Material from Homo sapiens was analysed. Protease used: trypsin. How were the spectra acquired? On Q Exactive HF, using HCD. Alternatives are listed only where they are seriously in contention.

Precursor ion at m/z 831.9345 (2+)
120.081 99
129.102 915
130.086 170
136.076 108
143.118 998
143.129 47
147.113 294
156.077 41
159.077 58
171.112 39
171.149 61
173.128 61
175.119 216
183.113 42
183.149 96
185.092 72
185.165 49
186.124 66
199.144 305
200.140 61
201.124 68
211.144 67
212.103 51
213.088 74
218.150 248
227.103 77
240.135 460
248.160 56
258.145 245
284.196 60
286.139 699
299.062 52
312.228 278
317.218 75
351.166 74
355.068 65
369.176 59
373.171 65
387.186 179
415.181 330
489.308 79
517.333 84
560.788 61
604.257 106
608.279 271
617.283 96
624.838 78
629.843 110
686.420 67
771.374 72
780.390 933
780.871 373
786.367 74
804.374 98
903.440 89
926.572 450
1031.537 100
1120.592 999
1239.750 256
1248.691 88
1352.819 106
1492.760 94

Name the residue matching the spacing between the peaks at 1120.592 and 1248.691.
The two peaks differ by 128.099; this matches lysine (K), residue mass 128.095.

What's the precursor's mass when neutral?
Using (m/z − 1.00728) × 2, the mass is 1661.854 Da.

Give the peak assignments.
y1 +K = 147.113 | y2 +A = 218.150 | y3 +V = 317.218 | y5 +SL = 517.333 | y10 = 1120.592 | y11 +K = 1248.691 | y11(2+) = 624.838 | y13 +DE = 1492.760 | b1 +[Carbamidomethyl]-I = 171.112 | b2 +D = 286.139 | b3 +E = 415.181 | b10(2+) = 617.283 | y1-H2O = 129.102 | y1-NH3 = 130.086 | y2-H2O = 200.140 | y2-NH3 = 201.124 | b10-H2O(2+) = 608.279 | a1 = 143.118 | a2 = 258.145 | a3 = 387.186 | internal-PE = 227.103 | internal-LVA = 284.196 | internal-DEK = 373.171 | internal-PETFE = 604.257 | imm(F) = 120.081

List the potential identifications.
[Carbamidomethyl]-IDEKPETFESLVAK - very likely, 85%

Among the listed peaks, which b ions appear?
b1, b2, b3 and b10.

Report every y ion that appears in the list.
y1, y2, y3, y5, y10, y11 and y13.

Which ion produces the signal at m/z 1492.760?
m/z 1492.760 is due to y13, that is, the last 13 residues (DEKPETFESLVAK), charge 1+.